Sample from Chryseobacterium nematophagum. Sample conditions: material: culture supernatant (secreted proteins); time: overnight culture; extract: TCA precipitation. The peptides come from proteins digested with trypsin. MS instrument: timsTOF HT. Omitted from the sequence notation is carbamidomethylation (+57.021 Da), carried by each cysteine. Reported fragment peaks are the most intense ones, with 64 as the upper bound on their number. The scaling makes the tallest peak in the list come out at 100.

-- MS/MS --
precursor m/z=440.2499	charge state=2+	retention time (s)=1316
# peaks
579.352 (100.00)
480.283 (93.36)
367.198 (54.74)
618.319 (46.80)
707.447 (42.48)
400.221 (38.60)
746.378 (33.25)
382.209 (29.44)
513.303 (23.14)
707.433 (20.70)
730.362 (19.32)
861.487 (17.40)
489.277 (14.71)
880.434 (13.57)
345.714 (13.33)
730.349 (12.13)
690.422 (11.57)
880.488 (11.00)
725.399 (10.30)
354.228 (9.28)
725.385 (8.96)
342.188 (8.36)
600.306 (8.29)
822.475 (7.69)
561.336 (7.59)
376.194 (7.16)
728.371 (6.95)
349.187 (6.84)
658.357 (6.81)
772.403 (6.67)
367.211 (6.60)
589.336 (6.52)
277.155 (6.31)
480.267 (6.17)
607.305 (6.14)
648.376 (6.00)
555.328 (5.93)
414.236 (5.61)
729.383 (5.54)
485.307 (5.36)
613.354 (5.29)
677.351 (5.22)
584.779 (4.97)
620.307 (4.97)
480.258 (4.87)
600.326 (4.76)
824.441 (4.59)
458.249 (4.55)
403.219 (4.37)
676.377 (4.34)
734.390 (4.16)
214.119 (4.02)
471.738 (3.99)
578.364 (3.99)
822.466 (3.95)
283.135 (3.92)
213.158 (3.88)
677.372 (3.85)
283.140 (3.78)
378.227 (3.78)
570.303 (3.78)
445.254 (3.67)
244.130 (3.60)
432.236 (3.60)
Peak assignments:
m/z 367.198: y3 +YGK
m/z 480.283: y4 +L
m/z 579.352: y5 +V
m/z 707.447: y6 +K
m/z 354.228: y6 2+
m/z 822.475: y7 +D
m/z 400.221: b4
m/z 513.303: b5 +L
m/z 349.187: y3-H2O
m/z 690.422: y6-NH3
m/z 345.714: y6-NH3 2+
m/z 283.140: b3-H2O
m/z 382.209: b4-H2O
m/z 658.357: b6-H2O
m/z 485.307: a5
m/z 213.158: internal VL
m/z 244.130: internal DK
m/z 277.155: internal LY
Peptide call: GDKVLYGK
Estimated confidence: 99%
Mods: none
Chemical formula: C40H66N10O12
Theoretical neutral mass: 878.4862 Da
Precursor error: -1.0 ppm
Share of listed intensity explained: 54%
Cleavages seen: 5 of 7
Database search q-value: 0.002
Neutral mass: 878.485 Da
Specificity: one end was not made by the enzyme
Residues the ladder does not order: Y6-K8